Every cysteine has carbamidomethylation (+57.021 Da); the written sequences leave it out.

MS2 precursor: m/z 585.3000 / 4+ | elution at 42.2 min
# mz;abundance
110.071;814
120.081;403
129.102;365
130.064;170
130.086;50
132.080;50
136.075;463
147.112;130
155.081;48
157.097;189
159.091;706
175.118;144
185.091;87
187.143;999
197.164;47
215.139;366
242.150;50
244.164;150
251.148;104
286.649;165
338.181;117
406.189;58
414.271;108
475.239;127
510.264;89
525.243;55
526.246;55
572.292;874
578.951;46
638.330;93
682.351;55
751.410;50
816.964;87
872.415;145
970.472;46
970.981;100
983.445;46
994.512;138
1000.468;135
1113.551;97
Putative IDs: {"TLSPGN[+0.9840]QLYHLIQNWPHYR": "60%", "TLSPGNQ[+0.9840]LYHLIQNWPHYR": "35%"}
Same sequence; the site is what is uncertain.
Annotated peaks, assuming the first:
y(1)	175.118
y(2)	338.181
y(3)	475.239
y(4)	572.292
y(4)++	286.649
y(6)	872.415
y(7)	1000.468
y(8)	1113.551
y(10)++	682.351
y(15)++	970.472
b(2)	215.139
y(7)-NH3	983.445
a(2)	187.143
int. PG	155.081
int. SP-CO	157.097
int. SP	185.091
int. QL	242.150
int. HL	251.148
imm H	110.071
imm Y	136.075
imm W	159.091
y(15)++ isotope	970.981

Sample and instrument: Sample species: Homo sapiens. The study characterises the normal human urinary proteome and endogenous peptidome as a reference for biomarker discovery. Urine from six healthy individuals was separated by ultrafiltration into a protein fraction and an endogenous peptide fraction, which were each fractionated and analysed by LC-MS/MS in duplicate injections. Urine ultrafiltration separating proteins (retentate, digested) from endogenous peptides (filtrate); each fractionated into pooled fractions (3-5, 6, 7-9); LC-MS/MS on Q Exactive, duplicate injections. The experiment used HCD for fragmentation.